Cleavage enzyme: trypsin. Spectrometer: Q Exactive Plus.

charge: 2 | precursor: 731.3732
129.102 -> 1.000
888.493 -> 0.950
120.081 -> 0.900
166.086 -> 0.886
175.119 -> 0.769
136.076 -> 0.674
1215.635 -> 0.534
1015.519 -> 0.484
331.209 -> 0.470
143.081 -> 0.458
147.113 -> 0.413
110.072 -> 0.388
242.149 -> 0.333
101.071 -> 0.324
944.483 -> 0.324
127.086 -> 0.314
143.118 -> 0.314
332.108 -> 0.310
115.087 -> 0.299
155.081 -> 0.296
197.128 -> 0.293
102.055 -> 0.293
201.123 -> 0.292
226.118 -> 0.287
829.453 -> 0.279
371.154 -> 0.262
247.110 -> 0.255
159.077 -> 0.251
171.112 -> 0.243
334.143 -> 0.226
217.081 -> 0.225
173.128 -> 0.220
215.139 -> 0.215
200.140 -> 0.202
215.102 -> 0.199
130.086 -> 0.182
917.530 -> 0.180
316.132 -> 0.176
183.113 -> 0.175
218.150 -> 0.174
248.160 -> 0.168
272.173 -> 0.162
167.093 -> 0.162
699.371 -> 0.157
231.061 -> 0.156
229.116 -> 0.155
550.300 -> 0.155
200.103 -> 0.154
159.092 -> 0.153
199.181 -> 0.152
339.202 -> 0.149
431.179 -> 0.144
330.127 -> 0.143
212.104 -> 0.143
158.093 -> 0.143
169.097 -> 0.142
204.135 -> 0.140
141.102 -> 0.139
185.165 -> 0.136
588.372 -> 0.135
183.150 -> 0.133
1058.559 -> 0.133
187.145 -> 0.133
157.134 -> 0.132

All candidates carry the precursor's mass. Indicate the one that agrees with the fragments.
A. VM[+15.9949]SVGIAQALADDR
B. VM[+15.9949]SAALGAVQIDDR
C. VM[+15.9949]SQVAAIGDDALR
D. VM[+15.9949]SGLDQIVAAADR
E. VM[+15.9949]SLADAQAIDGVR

Candidate E: VM[+15.9949]SLADAQAIDGVR. Matched b and y ions by option: 4 for A, 5 for B, 4 for C, 4 for D and 8 for E.

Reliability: 99%
Peak annotations: immonium Q 101.071; y1-NH3 158.093; y1 175.119; b2-CH4SO 183.113; b2 247.110; b3-H2O 316.132; y3 331.209; b3 334.143; p-CH4SO++ 699.371; y8 829.453; y9 944.483; y10 1015.519; y12 1215.635